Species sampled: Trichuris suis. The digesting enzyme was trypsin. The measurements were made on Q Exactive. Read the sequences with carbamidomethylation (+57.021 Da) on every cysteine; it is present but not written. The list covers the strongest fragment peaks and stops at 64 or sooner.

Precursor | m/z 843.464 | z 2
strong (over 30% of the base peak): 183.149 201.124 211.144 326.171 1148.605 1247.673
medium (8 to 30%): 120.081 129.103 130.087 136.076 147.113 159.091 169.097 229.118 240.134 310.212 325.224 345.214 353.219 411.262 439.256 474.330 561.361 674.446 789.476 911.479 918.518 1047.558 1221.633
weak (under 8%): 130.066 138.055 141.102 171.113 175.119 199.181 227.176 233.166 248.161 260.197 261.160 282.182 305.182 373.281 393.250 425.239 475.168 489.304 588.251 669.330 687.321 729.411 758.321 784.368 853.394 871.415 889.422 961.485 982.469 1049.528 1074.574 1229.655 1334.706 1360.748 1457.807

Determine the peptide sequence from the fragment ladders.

A neutral mass of 1684.913 Da follows from the precursor at m/z 843.464 with charge 2+.

y ions in order from the C-terminus, measured from water plus a proton (19.018):
y1 147.113: +128.095 = K
y2 260.197: +113.084 = L/I
y3 373.281: +113.084 = L/I
y4 474.330: +101.049 = T
y5 561.361: +87.031 = S
y6 674.446: +113.085 = L/I
y7 789.476: +115.030 = D
y8 918.518: +129.042 = E
y9 1047.558: +129.040 = E
y10 1148.605: +101.047 = T
y11 1247.673: +99.068 = V
y12 1360.748: +113.075 = L/I
y13 1457.807: +97.059 = P
Subtracting the last y ion from MH+: 228.11 = a gap that could be D + L/I, or E + V

The b ladder begins at 1.007 (a proton) and is read from the N-terminus:
b2 229.118: +228.111 = a gap that could be D + L/I, or E + V, or M + P
b3 326.171: +97.053 = P
b4 439.256: +113.085 = L/I

Putting the steps together: <228.111>PLVTEEDLSTLLK. This is not a full sequence. Read L as L or I.

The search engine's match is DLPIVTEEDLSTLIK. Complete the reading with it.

DL accounts for the 228.111 gap (calc. 228.111).
Peptide mass: 1684.913 Da (calculated).

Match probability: 99%
Assignments:
183.149 LP-CO internal
211.144 LP internal
1148.605 y10
1247.673 y11
326.171 b3
201.124 a2
310.212 PIV internal
129.103 y1-H2O
147.113 y1
1047.558 y9
229.118 b2
918.518 y8
561.361 y5
439.256 b4
411.262 a4
674.446 y6
130.087 y1-NH3
474.330 y4
789.476 y7
1360.748 y12
260.197 y2
1457.807 y13
729.411 y13++
373.281 y3
475.168 TEED internal
227.176 LI internal
1229.655 y11-H2O
199.181 LI-CO internal